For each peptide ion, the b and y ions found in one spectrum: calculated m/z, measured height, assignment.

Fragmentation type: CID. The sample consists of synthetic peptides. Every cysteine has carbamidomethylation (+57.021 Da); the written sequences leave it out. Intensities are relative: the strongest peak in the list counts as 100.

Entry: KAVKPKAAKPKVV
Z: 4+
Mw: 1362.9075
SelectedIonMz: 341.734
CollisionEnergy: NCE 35
MZ: [118.086, 143.106, 200.139, 214.155, 214.483, 217.155, 218.155, 221.655, 238.162, 265.513, 280.860, 285.702, 299.208, 308.211, 313.211, 345.250, 355.910, 356.739, 362.247, 383.261, 388.932, 397.766, 412.611, 420.787, 427.303, 442.302, 461.813, 469.313, 510.340, 524.355, 533.361, 570.397, 574.387, 582.895, 641.434, 652.450, 712.472, 723.488, 794.525]
I: [4, 1, 1, 1, 1, 2, 1, 36, 1, 1, 1, 1, 1, 22, 8, 1, 2, 2, 1, 8, 1, 13, 100, 1, 1, 30, 15, 9, 2, 3, 7, 2, 1, 1, 1, 1, 1, 1, 1]
ion: ["y1", "b4^3", "b2", "b4^2", "y6^3", "y2", "b6^3", "y4^2", "y7^3", "b8^3", "y8^3", "y5^2", "b3", "b9^3", "y9^3", "y3", "y10^3", "y7^2", "b7^2", "b11^3", "y11^3", "b8^2", "y12^3", "y8^2", "b4", "y4", "b9^2", "y9^2", "b10^2", "b5", "y10^2", "y5", "b11^2", "y11^2", "y6", "b6", "y7", "b7", "b8"]

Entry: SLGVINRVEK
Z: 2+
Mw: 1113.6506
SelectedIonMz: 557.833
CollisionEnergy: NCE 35
MZ: [201.123, 258.145, 276.155, 323.188, 357.213, 370.724, 375.224, 379.730, 420.259, 429.264, 457.775, 470.297, 484.780, 514.317, 531.325, 584.340, 645.368, 740.441, 758.452, 839.510, 857.520, 914.542, 968.552, 1027.626]
I: [15, 31, 7, 1, 13, 3, 4, 7, 1, 10, 100, 4, 1, 15, 20, 1, 36, 15, 80, 20, 5, 46, 32, 1]
ion: ["b2", "b3", "y2", "y5^2", "b4", "b7^2", "y3", "y6^2", "b8^2", "y7^2", "y8^2", "b5", "b9^2", "y9^2", "y4", "b6", "y5", "b7", "y6", "b8", "y7", "y8", "b9", "y9"]

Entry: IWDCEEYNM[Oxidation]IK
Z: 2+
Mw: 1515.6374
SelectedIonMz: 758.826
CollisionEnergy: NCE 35
MZ: [260.197, 300.171, 407.194, 407.232, 415.198, 471.715, 521.275, 551.731, 575.228, 609.244, 684.339, 702.284, 704.271, 813.381, 833.313, 942.424, 996.377, 1102.454, 1110.420, 1217.481, 1257.455, 1370.539, 1403.561]
I: [2, 19, 6, 6, 9, 1, 18, 2, 4, 3, 24, 33, 8, 21, 8, 17, 9, 27, 3, 100, 5, 12, 2]
ion: ["y2", "b2", "y6^2", "y3", "b3", "y7^2", "y4", "y8^2", "b4", "y9^2", "y5", "y10^2", "b5", "y6", "b6", "y7", "b7", "y8", "b8", "y9", "b9", "b10", "y10"]

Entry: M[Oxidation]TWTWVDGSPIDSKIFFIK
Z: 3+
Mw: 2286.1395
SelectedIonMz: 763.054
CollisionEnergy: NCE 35
MZ: [249.090, 260.197, 334.213, 398.260, 407.265, 435.170, 441.776, 499.289, 536.217, 554.334, 604.358, 667.418, 676.385, 722.297, 733.898, 783.432, 795.513, 810.872, 821.365, 867.414, 882.545, 940.948, 997.572, 1070.559, 1071.024, 1080.446, 1110.656, 1177.498, 1207.708, 1294.741, 1351.762, 1405.609, 1565.857, 1620.736]
I: [8, 4, 3, 5, 42, 91, 15, 16, 30, 15, 61, 44, 68, 36, 100, 76, 5, 12, 15, 16, 15, 12, 15, 41, 41, 14, 7, 13, 16, 3, 6, 3, 1, 1]
ion: ["b2", "y2", "y5^2", "y6^2", "y3", "b3", "y7^2", "y8^2", "b4", "y4", "y10^2", "y5", "y12^2", "b5", "y13^2", "y14^2", "y6", "b14^2", "b6", "b15^2", "y7", "b16^2", "y8", "y18^2", "b18^2", "b9", "y9", "b10", "y10", "y11", "y12", "b12", "y14", "b14"]

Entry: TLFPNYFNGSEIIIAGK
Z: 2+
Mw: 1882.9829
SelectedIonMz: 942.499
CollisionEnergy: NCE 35
MZ: [275.171, 362.207, 388.255, 444.263, 459.260, 501.285, 501.340, 573.303, 614.424, 656.351, 713.372, 736.366, 743.466, 761.899, 830.498, 883.435, 887.520, 891.975, 997.478, 1001.563, 1054.499, 1141.531, 1148.631, 1270.574, 1311.694, 1383.658, 1425.737, 1496.742, 1522.790, 1609.826, 1669.858, 1680.863, 1737.885, 1782.943]
I: [1, 2, 3, 1, 1, 2, 2, 1, 1, 1, 1, 3, 1, 100, 1, 2, 4, 1, 1, 6, 1, 1, 9, 1, 3, 1, 1, 2, 11, 2, 1, 1, 1, 1]
ion: ["y3", "b3", "y4", "y9^2", "b4", "y10^2", "y5", "b5", "y6", "y12^2", "y13^2", "b6", "y7", "y14^2", "y8", "b7", "y9", "y16^2", "b8", "y10", "b9", "b10", "y11", "b11", "y12", "b12", "y13", "b13", "y14", "b14", "y15", "b15", "b16", "y16"]

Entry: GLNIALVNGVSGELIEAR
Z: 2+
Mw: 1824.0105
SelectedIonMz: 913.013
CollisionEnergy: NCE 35
MZ: [285.156, 375.199, 398.240, 469.277, 487.269, 488.283, 515.780, 582.361, 601.367, 622.336, 681.429, 714.396, 730.409, 770.938, 787.431, 795.472, 827.960, 852.494, 874.463, 884.502, 951.562, 973.531, 1030.553, 1038.594, 1095.616, 1144.596, 1224.658, 1243.664, 1337.742, 1356.748, 1427.785, 1450.826, 1540.869, 1579.869, 1650.906]
I: [2, 38, 3, 9, 2, 24, 1, 17, 24, 2, 36, 1, 11, 4, 66, 18, 6, 11, 100, 10, 39, 16, 57, 40, 4, 98, 15, 43, 23, 26, 17, 58, 2, 16, 12]
ion: ["b3", "y3", "b4", "b5", "y9^2", "y4", "y10^2", "b6", "y5", "y12^2", "b7", "y14^2", "y6", "y15^2", "y7", "b8", "y16^2", "b9", "y8", "y17^2", "b10", "y9", "y10", "b11", "b12", "y11", "b13", "y12", "b14", "y13", "y14", "b15", "y15", "b16", "b17"]

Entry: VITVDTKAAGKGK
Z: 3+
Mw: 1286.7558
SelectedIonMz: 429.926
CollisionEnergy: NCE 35
MZ: [147.113, 195.129, 204.134, 213.160, 230.648, 266.166, 314.207, 330.214, 332.229, 379.226, 380.737, 389.251, 413.276, 414.745, 438.251, 450.263, 460.288, 478.774, 487.785, 528.303, 531.325, 538.309, 542.822, 571.332, 594.851, 629.350, 659.420, 757.445, 760.468, 828.483, 875.495, 956.541, 974.563]
I: [1, 1, 1, 7, 1, 1, 1, 1, 1, 1, 8, 1, 1, 1, 1, 1, 1, 1, 4, 1, 1, 100, 1, 1, 4, 1, 1, 1, 1, 1, 1, 1, 1]
ion: ["y1", "y4^2", "y2", "b2", "y5^2", "y6^2", "b3", "y7^2", "y3", "b7^2", "y8^2", "y4", "b4", "b8^2", "y9^2", "b9^2", "y5", "b10^2", "y10^2", "b5", "y6", "y11^2", "b11^2", "b12^2", "y12^2", "b6", "y7", "b7", "y8", "b8", "y9", "b10", "y10"]

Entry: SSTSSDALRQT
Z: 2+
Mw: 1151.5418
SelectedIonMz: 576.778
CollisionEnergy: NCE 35
MZ: [175.071, 248.124, 276.119, 294.677, 352.190, 363.151, 395.706, 404.225, 439.222, 450.183, 453.220, 489.746, 517.249, 517.309, 533.262, 565.210, 588.346, 636.247, 703.373, 749.331, 790.405, 877.437, 905.432, 978.485, 1033.491, 1065.517]
I: [2, 14, 2, 1, 1, 3, 1, 75, 2, 6, 5, 24, 100, 100, 2, 7, 21, 8, 30, 24, 32, 28, 65, 8, 6, 1]
ion: ["b2", "y2", "b3", "y5^2", "y6^2", "b4", "y7^2", "y3", "y8^2", "b5", "b9^2", "y9^2", "b10^2", "y4", "y10^2", "b6", "y5", "b7", "y6", "b8", "y7", "y8", "b9", "y9", "b10", "y10"]

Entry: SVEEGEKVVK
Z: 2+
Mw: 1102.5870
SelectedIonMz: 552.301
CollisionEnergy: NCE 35
MZ: [187.108, 246.181, 301.697, 316.150, 330.208, 345.250, 380.180, 394.729, 429.714, 445.193, 459.251, 473.345, 479.248, 502.214, 508.785, 602.387, 631.257, 659.409, 759.352, 788.451, 858.420, 917.494, 957.489, 1016.562]
I: [24, 10, 1, 13, 2, 9, 1, 6, 1, 8, 99, 25, 1, 2, 18, 6, 8, 68, 5, 60, 22, 100, 34, 1]
ion: ["b2", "y2", "y5^2", "b3", "y6^2", "y3", "b7^2", "y7^2", "b8^2", "b4", "y8^2", "y4", "b9^2", "b5", "y9^2", "y5", "b6", "y6", "b7", "y7", "b8", "y8", "b9", "y9"]

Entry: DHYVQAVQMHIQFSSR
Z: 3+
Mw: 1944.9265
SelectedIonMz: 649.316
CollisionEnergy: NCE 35
MZ: [253.093, 258.116, 262.151, 312.659, 322.145, 349.183, 357.664, 369.201, 407.198, 416.156, 471.227, 496.251, 503.250, 515.225, 536.748, 567.280, 605.277, 616.814, 624.310, 643.283, 652.332, 661.819, 714.321, 716.362, 725.848, 737.394, 765.896, 799.383, 813.389, 847.428, 874.453, 886.415, 941.448, 1005.493, 1072.488, 1133.552, 1209.547, 1232.620, 1303.658, 1322.631, 1431.716]
I: [19, 1, 3, 1, 1, 2, 1, 1, 1, 18, 1, 4, 6, 15, 2, 6, 10, 20, 18, 25, 3, 1, 28, 28, 3, 17, 60, 2, 4, 100, 6, 7, 2, 6, 2, 6, 1, 1, 1, 1, 1]
ion: ["b2", "b4^2", "y2", "y5^2", "b5^2", "y3", "b6^2", "y6^2", "b7^2", "b3", "b8^2", "y4", "y8^2", "b4", "b9^2", "y9^2", "b10^2", "y10^2", "y5", "b5", "y11^2", "b11^2", "b6", "y12^2", "b12^2", "y6", "y13^2", "b13^2", "b7", "y14^2", "y7", "b15^2", "b8", "y8", "b9", "y9", "b10", "y10", "y11", "b11", "y12"]

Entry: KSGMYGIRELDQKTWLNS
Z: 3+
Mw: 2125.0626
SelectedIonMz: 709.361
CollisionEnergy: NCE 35
MZ: [216.134, 220.093, 273.156, 284.133, 333.177, 369.186, 404.196, 438.732, 447.237, 496.246, 511.758, 519.256, 552.788, 567.260, 568.300, 617.309, 620.304, 624.281, 625.814, 689.843, 695.360, 737.365, 748.399, 751.902, 753.890, 780.412, 804.414, 861.944, 876.457, 893.466, 897.454, 927.464, 953.996, 955.975, 991.484, 999.491, 1011.017, 1022.509, 1104.568, 1135.593, 1233.611, 1250.620, 1378.678, 1389.712, 1502.796, 1559.818]
I: [1, 2, 1, 1, 1, 1, 1, 1, 1, 1, 2, 2, 1, 2, 3, 9, 2, 1, 41, 9, 4, 1, 3, 2, 11, 7, 5, 7, 16, 1, 11, 2, 29, 22, 7, 100, 2, 1, 1, 1, 1, 4, 2, 1, 1, 1]
ion: ["b2", "y2", "b3", "b5^2", "y3", "b7^2", "b4", "y7^2", "b8^2", "y8^2", "b9^2", "y4", "y9^2", "b5", "b10^2", "y10^2", "y5", "b6", "b11^2", "b12^2", "y11^2", "b7", "y6", "y12^2", "b13^2", "y13^2", "b14^2", "y14^2", "y7", "b8", "b15^2", "y15^2", "b16^2", "y16^2", "y8", "y17^2", "b17^2", "b9", "y9", "b10", "y10", "b11", "b12", "y11", "y12", "y13"]

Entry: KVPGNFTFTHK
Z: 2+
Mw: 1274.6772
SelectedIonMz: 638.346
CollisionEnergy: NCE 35
MZ: [228.171, 284.172, 322.182, 382.245, 385.219, 446.240, 476.238, 496.288, 524.764, 532.288, 565.293, 574.298, 780.404, 891.472, 894.447, 951.468, 992.520, 1048.521, 1129.579, 1147.589]
I: [8, 2, 1, 1, 2, 2, 5, 1, 95, 4, 6, 22, 2, 3, 1, 1, 1, 100, 7, 4]
ion: ["b2", "y2", "b6^2", "b4", "y3", "b8^2", "y8^2", "b5", "y9^2", "y4", "b10^2", "y10^2", "y6", "b8", "y7", "y8", "b9", "y9", "b10", "y10"]